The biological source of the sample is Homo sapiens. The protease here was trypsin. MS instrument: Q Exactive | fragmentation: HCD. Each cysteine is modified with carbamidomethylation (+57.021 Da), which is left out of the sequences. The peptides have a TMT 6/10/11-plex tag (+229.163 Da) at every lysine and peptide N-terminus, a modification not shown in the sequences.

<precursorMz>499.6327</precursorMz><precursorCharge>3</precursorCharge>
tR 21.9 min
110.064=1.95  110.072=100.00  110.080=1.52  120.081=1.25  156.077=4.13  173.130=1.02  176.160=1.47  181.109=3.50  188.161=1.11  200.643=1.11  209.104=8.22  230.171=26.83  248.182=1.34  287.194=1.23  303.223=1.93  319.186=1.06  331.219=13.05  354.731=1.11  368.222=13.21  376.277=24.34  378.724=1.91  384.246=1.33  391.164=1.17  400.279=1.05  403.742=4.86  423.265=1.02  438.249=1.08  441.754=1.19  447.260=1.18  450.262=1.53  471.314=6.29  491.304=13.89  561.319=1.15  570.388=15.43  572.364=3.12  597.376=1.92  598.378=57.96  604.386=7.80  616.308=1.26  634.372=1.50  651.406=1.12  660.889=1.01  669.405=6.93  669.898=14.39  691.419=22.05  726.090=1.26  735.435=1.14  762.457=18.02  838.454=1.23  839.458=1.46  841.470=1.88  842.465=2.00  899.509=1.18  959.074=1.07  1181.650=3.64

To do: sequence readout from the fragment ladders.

The precursor ion (m/z 499.6327, charge 3+) has a neutral mass of 1495.876 Da.

y series, read from the C-terminus, starting from water plus a proton (19.018):
y1 376.277: +357.259 = K(+229.16)
y2 491.304: +115.027 = D
y3 604.386: +113.082 = L/I
y4 691.419: +87.033 = S
y5 762.457: +71.038 = A
y6 899.509: +137.052 = H
Intact peptide (MH+) less the final y ion: 597.37 = a gap that this step does not resolve

b series, read from the N-terminus, beginning at a proton (1.007):
b1 331.219: +330.212 = T with the terminal +229.16
b? 598.378: +267.159 = a gap that this step does not resolve
b? 735.435: +137.057 = H

Partial sequence: T<gap 267.159>HASLDK. Read L as L or I.

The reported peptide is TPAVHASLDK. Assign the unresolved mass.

Gap 267.159 -> PAV (267.158)
Whole peptide: calculated 1495.876 Da, measured 1495.876.

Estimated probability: 0.99
Ions assigned: 110.072 = immonium H | 181.109 = internal HA-28 | 209.104 = internal HA | 230.171 = whole tag | 303.223 = a1 | 331.219 = b1 | 368.222 = b5^2+ | 376.277 = y1 | 400.279 = a2 | 403.742 = b6^2+ | 438.249 = b7-18^2+ | 447.260 = b7^2+ | 450.262 = y6^2+ | 471.314 = a3 | 491.304 = y2 | 598.378 = b4 | 604.386 = y3 | 691.419 = y4 | 735.435 = b5 | 762.457 = y5 | 899.509 = y6